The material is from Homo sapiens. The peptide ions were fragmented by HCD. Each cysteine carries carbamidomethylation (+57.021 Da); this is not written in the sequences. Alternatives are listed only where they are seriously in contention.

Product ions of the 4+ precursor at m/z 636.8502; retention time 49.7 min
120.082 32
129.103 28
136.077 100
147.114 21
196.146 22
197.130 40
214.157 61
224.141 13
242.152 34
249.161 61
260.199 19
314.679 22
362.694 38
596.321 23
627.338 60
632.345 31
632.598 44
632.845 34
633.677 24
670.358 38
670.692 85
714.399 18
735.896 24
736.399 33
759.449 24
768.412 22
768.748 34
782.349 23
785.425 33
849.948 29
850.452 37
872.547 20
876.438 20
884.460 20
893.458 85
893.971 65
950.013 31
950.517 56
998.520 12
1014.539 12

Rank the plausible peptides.
QIYIQLSEVDKTKEELTEHIK, probability 99%

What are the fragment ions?
ion	m/z
y1-H2O	129.103
imm(Y)	136.077
y1	147.114
a2	214.157
b2-H2O	224.141
b2	242.152
y2	260.199
precursor-H2O 4+	632.345
precursor-NH3 4+	632.598
precursor-NH3 4+ isotope	632.845
y16 3+	633.677
y12 2+	735.896
y12 2+ isotope	736.399
b6	759.449
y19 3+	768.412
y19 3+ isotope	768.748
y13 2+	785.425
y14 2+	849.948
y14 2+ isotope	850.452
y15-H2O 2+	884.460
y15 2+	893.458
b15-H2O 2+	893.971
y16 2+	950.013
b16-H2O 2+	950.517
y8	998.520

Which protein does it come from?
Melanoma inhibitory activity protein 2 (MIA2, Q96PC5), residues 943 to 963; number of other genes with the same peptide: 1.

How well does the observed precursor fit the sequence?
Referenced to the computed m/z of 636.8443, the error is +9.2 ppm.